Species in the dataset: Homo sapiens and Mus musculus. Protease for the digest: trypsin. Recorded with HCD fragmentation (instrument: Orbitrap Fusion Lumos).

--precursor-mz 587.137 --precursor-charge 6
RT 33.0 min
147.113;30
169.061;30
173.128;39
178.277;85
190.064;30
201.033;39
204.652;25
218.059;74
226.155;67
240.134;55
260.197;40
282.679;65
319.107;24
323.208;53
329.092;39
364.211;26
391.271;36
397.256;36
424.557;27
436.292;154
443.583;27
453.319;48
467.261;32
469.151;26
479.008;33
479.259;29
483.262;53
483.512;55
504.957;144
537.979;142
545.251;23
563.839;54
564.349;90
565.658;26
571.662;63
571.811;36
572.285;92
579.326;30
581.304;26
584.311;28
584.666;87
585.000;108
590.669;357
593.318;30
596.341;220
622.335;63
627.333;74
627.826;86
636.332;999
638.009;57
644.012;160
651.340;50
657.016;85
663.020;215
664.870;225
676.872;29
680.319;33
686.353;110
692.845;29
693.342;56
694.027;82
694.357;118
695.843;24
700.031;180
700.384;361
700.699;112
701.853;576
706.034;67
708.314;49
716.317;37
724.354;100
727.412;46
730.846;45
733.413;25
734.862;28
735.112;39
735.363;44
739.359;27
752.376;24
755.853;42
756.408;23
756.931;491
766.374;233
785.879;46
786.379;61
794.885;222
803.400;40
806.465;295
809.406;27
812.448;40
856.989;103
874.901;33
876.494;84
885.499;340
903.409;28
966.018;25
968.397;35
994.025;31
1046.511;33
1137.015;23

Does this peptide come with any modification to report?
Yes. Modification entry: carbamidomethylation on C9 and carbamidomethylation on C14.

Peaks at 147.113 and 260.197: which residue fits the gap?
The peaks are 113.084 apart, matching leucine or isoleucine (L/I) with residue mass 113.084.

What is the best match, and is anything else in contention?
KPPIQYVRC(+57.02)EMEGC(+57.02)GTVLAHPRYLQHHIK (0.99)

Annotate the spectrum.
147.113: y1, 260.197: y2, 397.256: y3, 596.341: y9++, 664.870: y10++, 443.583: y10+++, 700.384: y11++, 467.261: y11+++, 756.931: y12++, 504.957: y12+++, 806.465: y13++, 537.979: y13+++, 856.989: y14++, 571.662: y14+++, 885.499: y15++, 590.669: y15+++, 644.012: y16+++, 994.025: y17++, 663.020: y17+++, 706.034: y18+++, 226.155: b2, 323.208: b3, 436.292: b4, 564.349: b5, 282.679: b5++, 727.412: b6, 364.211: b6++, 571.811: b9++, 636.332: b10++, 424.557: b10+++, 701.853: b11++, 766.374: b12++, 794.885: b13++, 874.901: b14++, 903.409: b15++, 876.494: y15-H2O++, 692.845: b11-H2O++, 693.342: b11-NH3++, 785.879: b13-H2O++, 190.064: internal GC(+57.02)-CO, 218.059: internal GC(+57.02), 319.107: internal C(+57.02)GT, 545.251: internal VRC(+57.02)E, 786.379: b13-H2O++ iso1

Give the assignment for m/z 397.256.
The ion y3 gives the peak at m/z 397.256; it corresponds to the last 3 residues (HIK), charge 1+.